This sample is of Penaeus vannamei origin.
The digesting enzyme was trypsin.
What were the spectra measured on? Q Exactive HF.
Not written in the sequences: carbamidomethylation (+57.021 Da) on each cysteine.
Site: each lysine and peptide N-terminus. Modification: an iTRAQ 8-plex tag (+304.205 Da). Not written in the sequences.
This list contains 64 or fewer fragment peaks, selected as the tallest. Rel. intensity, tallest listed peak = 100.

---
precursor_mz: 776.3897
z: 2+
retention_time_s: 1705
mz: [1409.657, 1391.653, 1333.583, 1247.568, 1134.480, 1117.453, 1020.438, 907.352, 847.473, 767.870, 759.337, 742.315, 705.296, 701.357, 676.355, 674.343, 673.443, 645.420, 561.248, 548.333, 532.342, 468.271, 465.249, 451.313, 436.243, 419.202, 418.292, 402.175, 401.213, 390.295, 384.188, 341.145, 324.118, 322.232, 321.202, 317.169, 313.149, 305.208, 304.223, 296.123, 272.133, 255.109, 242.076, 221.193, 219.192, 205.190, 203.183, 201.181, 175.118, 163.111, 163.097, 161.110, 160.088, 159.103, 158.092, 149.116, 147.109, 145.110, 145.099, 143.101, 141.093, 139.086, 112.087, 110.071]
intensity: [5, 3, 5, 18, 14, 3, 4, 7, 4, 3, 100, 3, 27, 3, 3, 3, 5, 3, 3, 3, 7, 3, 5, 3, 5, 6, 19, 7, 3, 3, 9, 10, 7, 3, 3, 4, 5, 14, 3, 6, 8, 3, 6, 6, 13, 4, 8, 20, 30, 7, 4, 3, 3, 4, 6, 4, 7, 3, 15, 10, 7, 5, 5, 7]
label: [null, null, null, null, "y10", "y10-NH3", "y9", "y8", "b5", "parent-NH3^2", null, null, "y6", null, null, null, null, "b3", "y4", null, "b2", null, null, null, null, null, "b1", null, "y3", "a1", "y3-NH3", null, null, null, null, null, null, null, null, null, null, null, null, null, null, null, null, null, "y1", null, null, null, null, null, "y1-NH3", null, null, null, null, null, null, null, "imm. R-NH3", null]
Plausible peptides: {"INISDGSCPER": "99%"}
Monoisotopic mass: 1550.7666 Da | Precursor mass error: -1.1 ppm | Explained intensity: 28% | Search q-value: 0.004 | Order taken from the database: S4-D5, G6-S7, P9-E10